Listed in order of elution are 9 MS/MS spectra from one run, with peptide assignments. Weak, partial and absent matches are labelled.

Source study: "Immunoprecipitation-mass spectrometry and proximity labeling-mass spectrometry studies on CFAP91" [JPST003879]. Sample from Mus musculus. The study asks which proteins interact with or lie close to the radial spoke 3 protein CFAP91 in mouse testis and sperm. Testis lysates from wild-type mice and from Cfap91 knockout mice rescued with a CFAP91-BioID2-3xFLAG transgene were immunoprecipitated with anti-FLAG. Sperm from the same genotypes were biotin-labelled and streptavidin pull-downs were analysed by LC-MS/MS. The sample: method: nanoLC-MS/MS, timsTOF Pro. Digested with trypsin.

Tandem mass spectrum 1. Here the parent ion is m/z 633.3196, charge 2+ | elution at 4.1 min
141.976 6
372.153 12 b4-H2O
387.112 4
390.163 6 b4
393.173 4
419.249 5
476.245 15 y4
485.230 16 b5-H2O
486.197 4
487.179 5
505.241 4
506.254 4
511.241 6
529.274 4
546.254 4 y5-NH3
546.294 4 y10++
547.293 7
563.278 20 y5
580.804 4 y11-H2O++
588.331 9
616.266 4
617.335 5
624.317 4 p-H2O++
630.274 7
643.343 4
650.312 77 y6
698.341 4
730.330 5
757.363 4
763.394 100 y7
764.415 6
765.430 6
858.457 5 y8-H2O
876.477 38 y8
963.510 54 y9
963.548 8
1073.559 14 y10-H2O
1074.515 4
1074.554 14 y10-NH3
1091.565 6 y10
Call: SSQSLLSSSNQK
Certainty: 75%
Alternatives: none

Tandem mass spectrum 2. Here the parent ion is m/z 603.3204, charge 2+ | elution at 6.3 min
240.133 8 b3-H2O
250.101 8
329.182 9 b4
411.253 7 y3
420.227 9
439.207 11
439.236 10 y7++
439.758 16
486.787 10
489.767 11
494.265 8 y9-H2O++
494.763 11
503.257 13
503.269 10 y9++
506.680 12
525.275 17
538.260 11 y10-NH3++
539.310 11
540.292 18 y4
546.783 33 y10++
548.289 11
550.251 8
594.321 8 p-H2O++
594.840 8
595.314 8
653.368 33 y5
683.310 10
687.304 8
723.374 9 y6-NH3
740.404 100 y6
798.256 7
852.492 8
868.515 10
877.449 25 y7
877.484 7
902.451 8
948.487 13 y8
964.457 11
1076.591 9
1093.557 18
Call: ISGAHSLEHVR
Certainty: 99%
Alternatives: none
Molecular formula: C51H84N18O16; Bond coverage: 8 of 10; Peptide ends: one end was not made by the enzyme

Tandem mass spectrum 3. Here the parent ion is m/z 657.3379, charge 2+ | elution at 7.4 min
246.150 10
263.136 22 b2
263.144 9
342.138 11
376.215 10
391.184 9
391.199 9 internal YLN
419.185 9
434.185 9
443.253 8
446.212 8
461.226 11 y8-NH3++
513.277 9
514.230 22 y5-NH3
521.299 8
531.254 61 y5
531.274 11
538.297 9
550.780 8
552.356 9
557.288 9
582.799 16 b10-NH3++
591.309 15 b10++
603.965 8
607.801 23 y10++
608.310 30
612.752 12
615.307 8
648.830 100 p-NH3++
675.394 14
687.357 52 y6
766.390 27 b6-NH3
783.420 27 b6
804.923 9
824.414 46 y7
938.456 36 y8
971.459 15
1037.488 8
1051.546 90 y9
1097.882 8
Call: VYLNHRPPFGN
Certainty: 99%
Alternatives: none
Molecular formula: C61H88N18O15; Bond coverage: 7 of 10; Peptide ends: one end was not made by the enzyme

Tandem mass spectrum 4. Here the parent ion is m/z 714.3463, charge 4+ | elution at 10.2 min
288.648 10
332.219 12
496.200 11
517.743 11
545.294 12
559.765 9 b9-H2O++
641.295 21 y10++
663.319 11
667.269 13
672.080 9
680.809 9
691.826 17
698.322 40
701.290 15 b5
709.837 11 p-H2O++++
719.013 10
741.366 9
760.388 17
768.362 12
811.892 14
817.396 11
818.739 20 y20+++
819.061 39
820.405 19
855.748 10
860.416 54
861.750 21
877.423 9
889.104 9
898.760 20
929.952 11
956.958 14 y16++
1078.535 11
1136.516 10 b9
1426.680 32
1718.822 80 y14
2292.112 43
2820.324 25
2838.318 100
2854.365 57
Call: (cam)-NTQYHLQGHPNIISC(cam)LC(cam)VSEDRR
Certainty: 25%
Alternatives: NTQYH(cam)LQGHPNIISC(cam)LC(cam)VSEDRR, 10%
The fragments leave the site open.

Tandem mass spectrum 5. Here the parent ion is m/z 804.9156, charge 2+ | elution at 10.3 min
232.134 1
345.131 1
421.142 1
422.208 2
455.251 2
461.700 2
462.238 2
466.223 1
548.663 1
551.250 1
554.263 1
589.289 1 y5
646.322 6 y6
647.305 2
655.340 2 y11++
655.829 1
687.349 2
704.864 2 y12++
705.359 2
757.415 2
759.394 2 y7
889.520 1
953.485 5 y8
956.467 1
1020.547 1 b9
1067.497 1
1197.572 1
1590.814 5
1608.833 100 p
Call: LSVIENH(cam)LGDLEGR
Certainty: 40%
Alternatives: none

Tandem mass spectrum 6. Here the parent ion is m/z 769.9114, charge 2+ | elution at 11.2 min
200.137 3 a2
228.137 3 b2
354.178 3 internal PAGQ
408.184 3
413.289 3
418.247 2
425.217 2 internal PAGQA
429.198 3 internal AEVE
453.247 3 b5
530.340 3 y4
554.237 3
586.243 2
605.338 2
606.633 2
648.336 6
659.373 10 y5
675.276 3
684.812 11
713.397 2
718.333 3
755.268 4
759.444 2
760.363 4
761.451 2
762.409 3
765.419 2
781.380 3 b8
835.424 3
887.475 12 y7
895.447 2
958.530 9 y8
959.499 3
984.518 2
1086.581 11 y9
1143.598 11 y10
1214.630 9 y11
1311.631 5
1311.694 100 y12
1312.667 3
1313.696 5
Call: (cam)-GLPAGQAEVEIIER
Certainty: 70%
Alternatives: none

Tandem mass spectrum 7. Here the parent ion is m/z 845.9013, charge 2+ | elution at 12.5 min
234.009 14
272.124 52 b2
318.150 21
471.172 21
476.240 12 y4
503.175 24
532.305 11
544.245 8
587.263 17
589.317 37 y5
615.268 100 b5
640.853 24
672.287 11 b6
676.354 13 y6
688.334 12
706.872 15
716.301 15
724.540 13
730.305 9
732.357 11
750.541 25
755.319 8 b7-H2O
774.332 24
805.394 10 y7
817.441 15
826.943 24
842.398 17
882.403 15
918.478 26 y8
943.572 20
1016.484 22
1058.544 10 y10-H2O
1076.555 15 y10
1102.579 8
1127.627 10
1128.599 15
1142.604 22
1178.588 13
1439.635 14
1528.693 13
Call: (cam)-VDDDLGTIESLEEAK
Certainty: 70%
Alternatives: none

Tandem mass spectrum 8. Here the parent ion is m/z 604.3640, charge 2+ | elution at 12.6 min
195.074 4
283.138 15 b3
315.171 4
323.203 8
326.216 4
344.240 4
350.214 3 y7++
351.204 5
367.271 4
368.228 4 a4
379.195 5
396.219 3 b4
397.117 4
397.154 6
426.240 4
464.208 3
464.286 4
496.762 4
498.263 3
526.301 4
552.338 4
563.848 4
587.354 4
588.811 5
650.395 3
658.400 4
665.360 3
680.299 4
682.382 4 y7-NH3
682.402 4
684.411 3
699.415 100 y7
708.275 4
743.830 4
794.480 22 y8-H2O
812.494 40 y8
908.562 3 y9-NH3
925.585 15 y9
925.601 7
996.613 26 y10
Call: (cam)-GPALLPLSAGVR
Certainty: 35%
Alternatives: none

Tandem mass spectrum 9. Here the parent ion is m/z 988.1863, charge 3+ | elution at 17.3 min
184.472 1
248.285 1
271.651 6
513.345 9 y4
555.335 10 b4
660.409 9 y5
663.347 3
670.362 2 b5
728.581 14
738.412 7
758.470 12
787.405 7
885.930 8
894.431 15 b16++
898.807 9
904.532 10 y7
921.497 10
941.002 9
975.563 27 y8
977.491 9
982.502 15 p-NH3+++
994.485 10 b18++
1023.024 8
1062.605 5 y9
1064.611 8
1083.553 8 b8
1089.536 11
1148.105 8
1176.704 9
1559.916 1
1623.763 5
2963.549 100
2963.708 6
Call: (cam)-LVVWDIHYPSSTSSSAISAFPFIKPR
Certainty: 35%
Alternatives: none